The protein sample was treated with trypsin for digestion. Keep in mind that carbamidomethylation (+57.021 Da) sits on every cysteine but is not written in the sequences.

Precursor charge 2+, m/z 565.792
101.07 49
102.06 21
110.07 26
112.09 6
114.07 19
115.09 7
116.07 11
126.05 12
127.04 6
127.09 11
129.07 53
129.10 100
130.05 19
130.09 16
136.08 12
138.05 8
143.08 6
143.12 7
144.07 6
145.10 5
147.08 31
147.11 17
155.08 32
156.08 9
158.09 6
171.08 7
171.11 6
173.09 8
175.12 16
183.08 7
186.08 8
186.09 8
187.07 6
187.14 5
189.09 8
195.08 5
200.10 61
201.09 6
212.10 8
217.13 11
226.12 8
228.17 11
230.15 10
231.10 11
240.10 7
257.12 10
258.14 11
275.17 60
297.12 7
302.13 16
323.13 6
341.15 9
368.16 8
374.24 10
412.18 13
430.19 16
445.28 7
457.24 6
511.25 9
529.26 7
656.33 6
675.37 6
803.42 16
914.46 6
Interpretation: GAAQGATEAVKQ
Confidence: 99%
Modified residues: none
Chemical formula: C46H79N15O18
Theoretical neutral mass: 1129.5728 Da
Intensity explained: 42%
Bond coverage: 8 of 11
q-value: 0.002
Termini: one end was not made by the enzyme
What each peak is: 200.10 b3; 275.17 y2; 129.07 b2; 101.07 a2; 147.08 y1; 102.06 E immonium; 130.05 y1-NH3; 302.13 internal ATE; 803.42 y8; 258.14 y2-NH3; 257.12 internal AQG; 374.24 y3; 368.16 b5-NH3; 445.28 y4; 675.37 y6; 914.46 y9-NH3; 457.24 y9-H2O(2+)